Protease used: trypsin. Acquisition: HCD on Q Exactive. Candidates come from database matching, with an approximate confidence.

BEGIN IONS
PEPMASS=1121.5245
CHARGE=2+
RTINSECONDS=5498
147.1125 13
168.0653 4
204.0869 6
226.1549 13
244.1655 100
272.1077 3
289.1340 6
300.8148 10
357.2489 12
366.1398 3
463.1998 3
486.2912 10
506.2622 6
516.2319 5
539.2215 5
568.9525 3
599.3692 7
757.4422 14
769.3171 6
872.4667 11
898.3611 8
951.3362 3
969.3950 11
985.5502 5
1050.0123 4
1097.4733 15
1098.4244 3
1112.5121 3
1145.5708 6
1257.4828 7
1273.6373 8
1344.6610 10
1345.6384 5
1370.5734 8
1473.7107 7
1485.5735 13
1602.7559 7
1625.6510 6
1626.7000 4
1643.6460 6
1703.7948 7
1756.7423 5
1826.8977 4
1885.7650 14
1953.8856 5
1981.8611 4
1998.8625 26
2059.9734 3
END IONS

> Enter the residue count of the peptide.
It contains 19 residues.

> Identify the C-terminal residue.
Lysine, K.

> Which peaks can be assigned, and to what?
y1 +K: 147.11
y2 +P: 244.17
y3 +I: 357.25
y4 +E: 486.29
y5 +I: 599.37
y7 +GT: 757.44
y8 +D: 872.47
y9 +I: 985.55
y10 +C[Carbamidomethyl]: 1145.57
y11 +Q: 1273.64
y12 +A: 1344.66
y13 +E: 1473.71
y14 +E: 1602.76
y15 +T: 1703.79
y17 +SY: 1953.89
b2 +KC[Carbamidomethyl]: 289.13
b4 +SY: 539.22
b6 +TE: 769.32
b7 +E: 898.36
b8 +A: 969.40
b9 +Q: 1097.47
b10 +C[Carbamidomethyl]: 1257.48
b11 +I: 1370.57
b12 +D: 1485.57
b14 +GT: 1643.65
b15 +I: 1756.74
b16 +E: 1885.77
b17 +I: 1998.86
y2-H2O: 226.15
b2-NH3: 272.11
b14-H2O: 1625.65
b17-NH3: 1981.86
prec-H2O^2: 1112.51

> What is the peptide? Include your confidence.
1. KC[Carbamidomethyl]SYTEEAQC[Carbamidomethyl]IDGTIEIPK (prob. 0.99)

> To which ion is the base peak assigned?
The peak at m/z 244.1655 belongs to y2, i.e. the last 2 residues (PK), charge 1+.

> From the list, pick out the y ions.
y1, y2, y3, y4, y5, y7, y8, y9, y10, y11, y12, y13, y14, y15 and y17.